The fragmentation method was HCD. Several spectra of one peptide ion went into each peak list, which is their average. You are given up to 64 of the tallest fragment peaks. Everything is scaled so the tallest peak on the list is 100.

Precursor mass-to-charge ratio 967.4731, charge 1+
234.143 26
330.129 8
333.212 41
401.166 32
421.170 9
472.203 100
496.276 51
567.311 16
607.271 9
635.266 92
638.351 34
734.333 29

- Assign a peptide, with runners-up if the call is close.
  #1 DVDAAYVSK 99%

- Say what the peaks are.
  b5 472.20
b6 635.27
y4 496.28
y3 333.21
y6 638.35
b4 401.17
b7 734.33
y2 234.14
y5 567.31
internal-DAAY 421.17
a6 607.27
b3 330.13

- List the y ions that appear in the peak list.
  y2, y3, y4, y5 and y6.

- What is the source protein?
  Keratin, type II cytoskeletal 1b (KRT77, Q7Z794), residues 274 to 282.

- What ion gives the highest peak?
  That's b5 at m/z 472.203, in other words the first 5 residues (DVDAA), charge 1+.